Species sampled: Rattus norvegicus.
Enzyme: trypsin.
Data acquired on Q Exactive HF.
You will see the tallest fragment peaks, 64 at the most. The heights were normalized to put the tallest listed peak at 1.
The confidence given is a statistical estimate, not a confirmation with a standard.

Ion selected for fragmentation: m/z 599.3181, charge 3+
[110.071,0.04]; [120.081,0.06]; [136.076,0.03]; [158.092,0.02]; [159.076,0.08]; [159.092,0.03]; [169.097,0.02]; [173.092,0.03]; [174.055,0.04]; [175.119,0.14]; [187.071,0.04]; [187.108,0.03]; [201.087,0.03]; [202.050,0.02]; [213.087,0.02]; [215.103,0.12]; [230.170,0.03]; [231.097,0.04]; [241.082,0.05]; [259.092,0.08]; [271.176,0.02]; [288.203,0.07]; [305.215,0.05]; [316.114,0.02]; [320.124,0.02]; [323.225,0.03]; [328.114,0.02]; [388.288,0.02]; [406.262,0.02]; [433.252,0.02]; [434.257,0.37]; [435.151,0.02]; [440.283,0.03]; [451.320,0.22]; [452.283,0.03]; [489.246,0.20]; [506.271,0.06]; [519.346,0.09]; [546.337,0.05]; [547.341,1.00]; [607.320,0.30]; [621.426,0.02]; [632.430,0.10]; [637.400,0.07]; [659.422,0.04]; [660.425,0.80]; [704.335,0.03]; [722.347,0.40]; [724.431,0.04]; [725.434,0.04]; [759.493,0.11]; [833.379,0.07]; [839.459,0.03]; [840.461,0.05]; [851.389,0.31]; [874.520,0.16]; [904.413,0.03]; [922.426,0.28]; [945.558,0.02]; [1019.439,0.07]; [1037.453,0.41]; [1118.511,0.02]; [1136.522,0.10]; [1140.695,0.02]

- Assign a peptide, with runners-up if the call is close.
  #1 [+304.2071]-ELIVDAEDTW[+31.9898]IR (90%)

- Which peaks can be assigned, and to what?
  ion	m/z
y1 +R	175.12
y2 +I	288.20
y3 +W[+31.9898]	506.27
y4 +T	607.32
y5 +D	722.35
y6 +E	851.39
y7 +A	922.43
y8 +D	1037.45
y9 +V	1136.52
b1 +[+304.2071]-E	434.26
b2 +L	547.34
b3 +I	660.43
b4 +V	759.49
b5 +D	874.52
b6 +A	945.56
y1-NH3	158.09
y2-NH3	271.18
y3-NH3	489.25
y5-H2O	704.34
y6-H2O	833.38
y7-H2O	904.41
y8-H2O	1019.44
y9-H2O	1118.51
a1	406.26
a2	519.35
a3	632.43
internal DA-CO	159.08
internal AE-CO	173.09
internal DA	187.07
internal VD-CO	187.11
internal AE	201.09
internal VD	215.10
internal DAE	316.11
internal TW[+31.9898]	320.12
internal DTW[+31.9898]	435.15
immonium W	159.09
tag ion	305.22

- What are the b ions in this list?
  b1, b2, b3, b4, b5 and b6.

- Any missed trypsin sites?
  No missed sites.

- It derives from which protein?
  Tenascin-R (Tnr, Q05546), residues 1082 to 1093.

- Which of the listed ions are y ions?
  y1, y2, y3, y4, y5, y6, y7, y8 and y9.